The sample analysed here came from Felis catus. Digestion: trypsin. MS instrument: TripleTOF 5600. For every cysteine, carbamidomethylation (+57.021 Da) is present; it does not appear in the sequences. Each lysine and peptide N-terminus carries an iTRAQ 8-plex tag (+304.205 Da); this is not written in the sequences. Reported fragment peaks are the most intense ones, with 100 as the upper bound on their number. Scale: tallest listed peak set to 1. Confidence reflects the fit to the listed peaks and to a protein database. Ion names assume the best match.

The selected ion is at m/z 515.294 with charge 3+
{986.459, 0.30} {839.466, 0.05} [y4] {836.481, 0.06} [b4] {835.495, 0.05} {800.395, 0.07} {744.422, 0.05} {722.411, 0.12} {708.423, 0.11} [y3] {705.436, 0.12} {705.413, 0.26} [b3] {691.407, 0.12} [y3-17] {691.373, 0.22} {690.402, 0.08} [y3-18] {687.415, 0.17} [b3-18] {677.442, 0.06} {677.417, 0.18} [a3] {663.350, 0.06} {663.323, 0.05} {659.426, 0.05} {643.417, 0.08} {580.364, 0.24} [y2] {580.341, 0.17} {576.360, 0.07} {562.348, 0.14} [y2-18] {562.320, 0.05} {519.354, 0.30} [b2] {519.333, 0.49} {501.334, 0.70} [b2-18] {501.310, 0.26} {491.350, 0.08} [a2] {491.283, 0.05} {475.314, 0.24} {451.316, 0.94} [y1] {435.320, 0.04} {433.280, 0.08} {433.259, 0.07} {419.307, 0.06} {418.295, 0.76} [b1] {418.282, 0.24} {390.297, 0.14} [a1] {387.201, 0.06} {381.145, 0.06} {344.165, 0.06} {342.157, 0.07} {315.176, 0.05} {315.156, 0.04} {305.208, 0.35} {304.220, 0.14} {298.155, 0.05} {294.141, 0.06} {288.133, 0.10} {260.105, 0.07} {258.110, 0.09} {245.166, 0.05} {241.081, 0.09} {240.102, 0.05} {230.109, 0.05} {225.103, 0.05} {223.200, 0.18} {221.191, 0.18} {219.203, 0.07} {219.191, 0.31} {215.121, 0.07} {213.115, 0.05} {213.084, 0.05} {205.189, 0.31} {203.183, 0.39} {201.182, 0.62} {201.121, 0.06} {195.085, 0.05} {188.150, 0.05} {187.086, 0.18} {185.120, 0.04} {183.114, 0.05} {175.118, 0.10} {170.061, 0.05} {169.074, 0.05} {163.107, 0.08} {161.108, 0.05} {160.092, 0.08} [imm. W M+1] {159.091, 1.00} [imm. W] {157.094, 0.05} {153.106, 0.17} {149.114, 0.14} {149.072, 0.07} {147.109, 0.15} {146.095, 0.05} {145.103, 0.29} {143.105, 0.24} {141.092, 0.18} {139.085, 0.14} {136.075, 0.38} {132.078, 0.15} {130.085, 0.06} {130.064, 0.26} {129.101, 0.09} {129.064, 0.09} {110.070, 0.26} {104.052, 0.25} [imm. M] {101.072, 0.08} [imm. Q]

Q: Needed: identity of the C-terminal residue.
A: Lysine, written K.

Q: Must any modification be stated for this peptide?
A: No, there is none to report.

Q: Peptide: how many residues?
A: Length: 7 residues.

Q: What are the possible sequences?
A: LTWMQEK - confident, 99%